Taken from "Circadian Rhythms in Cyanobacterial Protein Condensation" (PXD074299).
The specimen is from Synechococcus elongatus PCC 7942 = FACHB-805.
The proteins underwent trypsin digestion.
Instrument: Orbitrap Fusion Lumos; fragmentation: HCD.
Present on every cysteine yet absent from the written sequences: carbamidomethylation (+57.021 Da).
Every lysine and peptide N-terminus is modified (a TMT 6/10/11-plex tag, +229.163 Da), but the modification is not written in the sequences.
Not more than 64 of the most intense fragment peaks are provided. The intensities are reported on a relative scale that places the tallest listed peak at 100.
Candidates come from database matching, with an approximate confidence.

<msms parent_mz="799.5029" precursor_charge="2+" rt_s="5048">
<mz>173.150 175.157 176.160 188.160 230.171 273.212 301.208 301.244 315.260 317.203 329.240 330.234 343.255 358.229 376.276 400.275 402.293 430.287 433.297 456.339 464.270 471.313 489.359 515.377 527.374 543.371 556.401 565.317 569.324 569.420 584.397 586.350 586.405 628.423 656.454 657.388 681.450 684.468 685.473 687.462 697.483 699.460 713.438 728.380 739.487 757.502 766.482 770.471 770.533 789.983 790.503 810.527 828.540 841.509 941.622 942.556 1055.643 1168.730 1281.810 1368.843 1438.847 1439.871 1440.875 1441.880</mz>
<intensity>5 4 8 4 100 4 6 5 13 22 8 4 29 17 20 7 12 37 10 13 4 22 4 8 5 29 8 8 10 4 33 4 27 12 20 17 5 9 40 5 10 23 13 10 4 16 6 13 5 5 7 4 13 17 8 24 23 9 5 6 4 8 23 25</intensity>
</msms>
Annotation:
cleaved tag 230.171
b(1) 317.203
y(1) 376.276
a(2) 402.293
b(2) 430.287
y(2) 433.297
a(3) 515.377
b(3) 543.371
y(3)-17 569.324
y(3) 586.350
b(4) 656.454
y(4) 657.388
b(5)-18 739.487
b(5) 757.502
y(5) 770.471
p-18^2 790.503
b(6)-18 810.527
b(6) 828.540
y(6) 841.509
b(7) 941.622
y(7) 942.556
y(8) 1055.643
y(9) 1168.730
y(10) 1281.810
Putative peptide: SLILTAIAH(ox)GK
Confidence: probable
PTMs: oxidation on H9
Chemical formula: C67[13C]8H130N16[15N]2O19
Explained intensity: 49%
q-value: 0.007
Neutral mass: 1596.991 Da
Residues the ladder does not order: none